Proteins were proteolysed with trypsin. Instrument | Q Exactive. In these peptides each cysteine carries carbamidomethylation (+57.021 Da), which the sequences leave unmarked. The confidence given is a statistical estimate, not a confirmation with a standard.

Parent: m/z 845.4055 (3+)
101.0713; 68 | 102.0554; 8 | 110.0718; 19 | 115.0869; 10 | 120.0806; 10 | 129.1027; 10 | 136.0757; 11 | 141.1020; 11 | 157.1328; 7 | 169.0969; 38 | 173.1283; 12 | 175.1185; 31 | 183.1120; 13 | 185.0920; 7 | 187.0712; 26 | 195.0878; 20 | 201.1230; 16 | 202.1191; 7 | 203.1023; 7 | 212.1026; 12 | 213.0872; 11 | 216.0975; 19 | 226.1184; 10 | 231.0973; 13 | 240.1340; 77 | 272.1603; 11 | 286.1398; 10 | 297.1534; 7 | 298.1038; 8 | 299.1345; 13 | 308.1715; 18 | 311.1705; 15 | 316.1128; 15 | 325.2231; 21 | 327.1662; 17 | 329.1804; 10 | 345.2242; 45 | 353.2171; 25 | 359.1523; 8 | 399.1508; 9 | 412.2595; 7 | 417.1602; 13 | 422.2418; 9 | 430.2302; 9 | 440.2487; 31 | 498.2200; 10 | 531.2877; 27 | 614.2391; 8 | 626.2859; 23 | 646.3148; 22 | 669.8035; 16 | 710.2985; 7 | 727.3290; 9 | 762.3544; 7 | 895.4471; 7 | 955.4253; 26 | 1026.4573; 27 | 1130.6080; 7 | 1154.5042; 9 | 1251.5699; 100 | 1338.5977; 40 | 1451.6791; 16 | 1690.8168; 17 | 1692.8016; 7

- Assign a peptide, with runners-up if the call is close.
  1. LSQTEGEVPAALSPQAGHDDADAVR (almost certain)

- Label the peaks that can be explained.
  101.0713 imm(Q) | 102.0554 imm(E) | 110.0718 imm(H) | 141.1020 internal PA-CO | 169.0969 internal PA | 173.1283 a2 | 175.1185 y1 | 183.1120 b2-H2O | 185.0920 internal SP | 187.0712 internal EG | 195.0878 internal GH | 201.1230 b2 | 203.1023 internal TE-CO | 213.0872 internal TE-H2O | 216.0975 internal SQ | 226.1184 internal PQ | 231.0973 internal TE | 240.1340 internal PAA | 272.1603 internal ALS | 286.1398 internal GEV | 297.1534 internal PQA | 298.1038 internal EGE-H2O | 311.1705 b3-H2O | 316.1128 internal EGE | 329.1804 b3 | 345.2242 y3 | 353.2171 internal PAAL | 417.1602 internal TEGE | 430.2302 b4 | 440.2487 internal PAALS | 531.2877 y5 | 626.2859 y12²⁺ | 646.3148 y6 | 669.8035 y13²⁺ | 727.3290 b7-H2O | 895.4471 y18²⁺ | 955.4253 y9 | 1026.4573 y10 | 1154.5042 y11 | 1251.5699 y12 | 1338.5977 y13 | 1451.6791 y14 | 1690.8168 y17

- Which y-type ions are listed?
  y1, y3, y5, y6, y9, y10, y11, y12, y13, y14, y17 and y18.

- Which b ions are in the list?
  b2, b3 and b4.

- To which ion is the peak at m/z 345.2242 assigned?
  Peak m/z 345.2242 -> y3: the last 3 residues (AVR), charge 1+.

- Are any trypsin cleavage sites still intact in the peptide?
  Zero.